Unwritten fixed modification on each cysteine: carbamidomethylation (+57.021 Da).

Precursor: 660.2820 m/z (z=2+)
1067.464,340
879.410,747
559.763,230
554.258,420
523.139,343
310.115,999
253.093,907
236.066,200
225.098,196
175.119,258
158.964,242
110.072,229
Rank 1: DHGMPGYNSWR (90%)
PTMs: none | Intensity explained: 72% | Bond coverage: 4 of 10 | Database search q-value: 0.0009 | Organism: Rattus norvegicus | Precursor neutral mass: 1318.549 Da | Order not fixed by the main ion series: D1-H2, P5-W10
Labelled peaks: {"immonium H": 110.07, "y1": 175.12, "a2": 225.10, "b2": 253.09, "b3": 310.12, "y7": 879.41, "y9": 1067.46}

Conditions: In terms of species, the sample is from Rattus norvegicus. Sample conditions: method: nanoLC-MS/MS, data-dependent acquisition, label-free. Proteins were cut into peptides with trypsin.